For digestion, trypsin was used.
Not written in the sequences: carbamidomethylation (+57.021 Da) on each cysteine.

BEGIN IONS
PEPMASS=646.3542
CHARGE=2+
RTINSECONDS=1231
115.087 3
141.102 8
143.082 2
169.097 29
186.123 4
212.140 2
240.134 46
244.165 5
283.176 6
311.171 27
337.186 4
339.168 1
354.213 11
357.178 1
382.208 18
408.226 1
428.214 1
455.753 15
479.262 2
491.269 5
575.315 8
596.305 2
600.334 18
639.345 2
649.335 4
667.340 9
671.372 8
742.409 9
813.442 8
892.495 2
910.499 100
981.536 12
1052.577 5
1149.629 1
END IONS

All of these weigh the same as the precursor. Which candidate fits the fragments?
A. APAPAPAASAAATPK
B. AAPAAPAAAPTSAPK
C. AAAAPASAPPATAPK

B - AAPAAPAAAPTSAPK. b and y ions matched in the spectrum: 6 for A, 17 for B and 7 for C.

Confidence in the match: 99%
Explained peaks: [(115.087, "a2+"), (141.102, "int. AP-CO"), (143.082, "b2+"), (169.097, "int. AP"), (212.140, "a3+"), (240.134, "b3+"), (244.165, "y2+"), (283.176, "a4+"), (311.171, "b4+"), (337.186, "int. PAAP"), (354.213, "a5+"), (357.178, "int. APTS"), (382.208, "b5+"), (408.226, "int. PAAPA"), (455.753, "y10++"), (479.262, "b6+"), (491.269, "y11++"), (575.315, "y13++"), (600.334, "y6+"), (671.372, "y7+"), (742.409, "y8+"), (813.442, "y9+"), (892.495, "y10-H2O+"), (910.499, "y10+"), (981.536, "y11+"), (1052.577, "y12+"), (1149.629, "y13+")]